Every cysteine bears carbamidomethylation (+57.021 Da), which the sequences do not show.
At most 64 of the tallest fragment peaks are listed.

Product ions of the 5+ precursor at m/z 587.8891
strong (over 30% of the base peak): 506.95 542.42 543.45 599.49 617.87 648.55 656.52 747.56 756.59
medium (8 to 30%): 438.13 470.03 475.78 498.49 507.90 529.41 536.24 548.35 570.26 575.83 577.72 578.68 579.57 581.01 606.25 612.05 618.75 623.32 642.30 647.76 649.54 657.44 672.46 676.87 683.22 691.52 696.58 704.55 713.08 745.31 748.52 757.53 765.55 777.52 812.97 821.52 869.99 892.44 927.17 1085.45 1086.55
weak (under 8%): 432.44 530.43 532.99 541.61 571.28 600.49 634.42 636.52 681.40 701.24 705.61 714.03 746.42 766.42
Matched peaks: y12+++ 475.78, y8++ or b4 506.95, y9++ 542.42, y10++ 599.49, y16+++ 617.87, b11++ 648.55, y11++ 656.52, y12++ 713.08, b13-H2O++ 747.56, b13++ 756.59, y13++ 777.52, b14++ 812.97, b15++ 869.99, b16++ 927.17, b9 1085.45
Candidates, best first:
1. VDEYITHNLPLSEINNAFDLMHHGR [good]
Modifications: none | Monoisotopic mass: 2934.4083 Da | Bond coverage: 7 of 24 | Protein's organism: Ceratopteris richardii | Stretches of unproven order: V1-L9, P10-L11, A17-R25

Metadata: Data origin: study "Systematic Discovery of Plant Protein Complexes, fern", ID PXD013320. Sample source (organism): Ceratopteris richardii. Sample details: run type: fraction series; material: frond extract; extract: native extract, size exclusion chromatography. The peptides result from digestion with trypsin. Run on Orbitrap Fusion. Fragments were measured at unit resolution, so match them within 0.5 m/z.